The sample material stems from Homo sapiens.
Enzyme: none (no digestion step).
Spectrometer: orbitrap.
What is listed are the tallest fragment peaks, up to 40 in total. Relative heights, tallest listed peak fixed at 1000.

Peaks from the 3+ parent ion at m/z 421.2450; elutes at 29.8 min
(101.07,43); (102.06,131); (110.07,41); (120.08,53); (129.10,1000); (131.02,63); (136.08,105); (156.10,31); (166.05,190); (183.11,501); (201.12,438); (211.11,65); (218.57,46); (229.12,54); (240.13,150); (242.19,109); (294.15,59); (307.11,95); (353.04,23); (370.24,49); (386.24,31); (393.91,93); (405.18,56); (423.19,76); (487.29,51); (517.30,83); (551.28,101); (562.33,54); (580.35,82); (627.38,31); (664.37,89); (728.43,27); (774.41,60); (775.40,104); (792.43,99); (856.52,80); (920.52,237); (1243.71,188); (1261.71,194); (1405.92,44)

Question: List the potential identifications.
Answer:
* EVIKQLKEKM[Oxidation] (0.99)

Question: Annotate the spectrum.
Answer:
101.07 immonium Q
102.06 a1
166.05 y1
201.12 a2
211.11 b2-H2O
229.12 b2
294.15 y2
370.24 int. IKQ
386.24 int. KEK
405.18 y3-H2O
423.19 y3
487.29 y4-CH4SO
517.30 y8^2
551.28 y4
580.35 b5-H2O
664.37 y5
728.43 y6-CH4SO
775.40 y6-NH3
792.43 y6
856.52 y7-CH4SO
920.52 y7

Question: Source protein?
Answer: Ribosome maturation protein SBDS (SBDS, Q9Y3A5), residues 156 to 165.

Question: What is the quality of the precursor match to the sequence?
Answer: Compared with the calculated m/z (421.2443), the error amounts to +1.6 ppm.

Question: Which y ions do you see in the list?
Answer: y1, y2, y3, y4, y5, y6, y7 and y8.

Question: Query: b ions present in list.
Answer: b2.